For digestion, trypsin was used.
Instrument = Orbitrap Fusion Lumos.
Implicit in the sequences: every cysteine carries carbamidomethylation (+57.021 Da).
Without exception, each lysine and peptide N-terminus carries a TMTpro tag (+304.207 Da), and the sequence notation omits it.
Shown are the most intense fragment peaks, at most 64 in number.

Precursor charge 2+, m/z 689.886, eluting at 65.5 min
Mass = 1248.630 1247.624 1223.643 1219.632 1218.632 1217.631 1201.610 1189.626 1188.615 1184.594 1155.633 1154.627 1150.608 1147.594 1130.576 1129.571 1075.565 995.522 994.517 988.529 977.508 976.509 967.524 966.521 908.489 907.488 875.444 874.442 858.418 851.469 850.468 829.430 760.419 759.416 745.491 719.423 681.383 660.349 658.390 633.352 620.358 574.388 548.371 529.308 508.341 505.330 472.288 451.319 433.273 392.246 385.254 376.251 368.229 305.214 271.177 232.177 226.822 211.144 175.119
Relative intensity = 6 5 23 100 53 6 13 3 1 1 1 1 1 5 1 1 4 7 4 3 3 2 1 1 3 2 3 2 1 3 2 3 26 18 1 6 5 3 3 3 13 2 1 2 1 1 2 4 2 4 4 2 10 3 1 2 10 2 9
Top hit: SLDVMGSPIR
Chance of being right: 0.99
Modifications: only the fixed ones
Calculated monoisotopic mass: 1377.7611 Da
Explained intensity: 23%
Bond coverage: 8 of 9
Order taken from the database: P8-I9
Fragment assignments:
175.119	y1
271.177	y2-NH3
305.214	tag ion
368.229	y3-NH3
385.254	y3
392.246	b1
472.288	y4
505.330	b2
529.308	y5
620.358	b3
660.349	y6
719.423	b4
759.416	y7
850.468	b5
851.469	b5 isotope
874.442	y8
907.488	b6
966.521	a7
976.509	b7-H2O
994.517	b7